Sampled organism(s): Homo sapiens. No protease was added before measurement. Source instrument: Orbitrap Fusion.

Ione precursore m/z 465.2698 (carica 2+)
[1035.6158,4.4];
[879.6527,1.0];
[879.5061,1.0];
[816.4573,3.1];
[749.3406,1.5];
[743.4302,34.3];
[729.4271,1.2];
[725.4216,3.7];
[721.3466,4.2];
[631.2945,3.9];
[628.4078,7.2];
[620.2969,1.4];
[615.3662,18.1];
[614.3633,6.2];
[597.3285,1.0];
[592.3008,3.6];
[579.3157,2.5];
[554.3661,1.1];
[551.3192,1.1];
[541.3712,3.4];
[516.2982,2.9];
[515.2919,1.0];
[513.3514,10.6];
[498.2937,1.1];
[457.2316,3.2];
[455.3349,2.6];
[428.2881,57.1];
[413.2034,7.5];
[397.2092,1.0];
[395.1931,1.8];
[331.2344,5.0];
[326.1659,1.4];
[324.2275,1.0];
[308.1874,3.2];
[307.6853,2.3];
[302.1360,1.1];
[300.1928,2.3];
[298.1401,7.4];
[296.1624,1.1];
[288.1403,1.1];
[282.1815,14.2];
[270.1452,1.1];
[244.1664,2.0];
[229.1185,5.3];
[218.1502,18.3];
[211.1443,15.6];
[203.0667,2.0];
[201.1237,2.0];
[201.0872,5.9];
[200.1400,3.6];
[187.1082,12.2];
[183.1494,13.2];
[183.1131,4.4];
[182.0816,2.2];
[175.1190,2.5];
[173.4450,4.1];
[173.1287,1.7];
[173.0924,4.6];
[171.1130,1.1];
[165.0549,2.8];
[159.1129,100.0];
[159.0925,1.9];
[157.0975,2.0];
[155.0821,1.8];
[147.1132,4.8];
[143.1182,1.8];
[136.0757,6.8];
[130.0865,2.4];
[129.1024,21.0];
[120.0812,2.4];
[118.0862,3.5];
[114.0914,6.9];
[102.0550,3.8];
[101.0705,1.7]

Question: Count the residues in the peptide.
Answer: Peptide length = 9 residues.

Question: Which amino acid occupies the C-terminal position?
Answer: Lysine, symbol K.

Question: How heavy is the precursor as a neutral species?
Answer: The m/z less the proton mass (1.00728), all multiplied by 2, is 928.525 Da.

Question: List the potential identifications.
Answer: SVDSLPLAK, probability 0.99

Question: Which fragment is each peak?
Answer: a2+ (159.1129), y4+ (428.2881), y7+ (743.4302), y1-H2O+ (129.1024), y2+ (218.1502), internal LP (211.1443), internal PLA (282.1815), internal LP-CO (183.1494), b2+ (187.1082), internal DSLP (413.2034), y6+ (628.4078), y3+ (331.2344), y1+ (147.1132), y7-H2O+ (725.4216), y2-H2O+ (200.1400), y5+ (541.3712), y1-NH3+ (130.0865), y2-NH3+ (201.1237), internal DS (203.0667), b3+ (302.1360), internal LPL (324.2275)